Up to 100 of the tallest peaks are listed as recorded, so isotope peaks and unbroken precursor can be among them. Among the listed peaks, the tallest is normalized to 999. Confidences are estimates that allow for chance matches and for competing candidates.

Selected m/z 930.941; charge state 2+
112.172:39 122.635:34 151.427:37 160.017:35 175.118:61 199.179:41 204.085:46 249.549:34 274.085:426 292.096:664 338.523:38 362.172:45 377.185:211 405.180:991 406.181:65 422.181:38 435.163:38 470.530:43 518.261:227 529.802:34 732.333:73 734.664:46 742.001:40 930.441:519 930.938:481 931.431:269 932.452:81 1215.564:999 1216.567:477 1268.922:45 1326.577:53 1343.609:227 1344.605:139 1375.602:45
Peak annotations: y1 (175.12), b2-H2O (274.09), b2 (292.10), a3 (377.19), b3 (405.18), b3 iso1 (406.18), b4 (518.26), y6 (732.33), precursor^2 (930.94), y11 (1215.56), y11 iso1 (1216.57), y12-NH3 (1326.58), y12 (1343.61), y12 iso1 (1344.61)
Interpretation: (+43.01)-TM(+15.99)LLQPGESLGSYSYR (40%)
Observed mass: 1859.867 Da

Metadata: This sample is of Macaca mulatta origin. Sample details: material: cerebrospinal fluid. The proteins were cleaved with trypsin. Instrument: Q Exactive (fragmentation by HCD).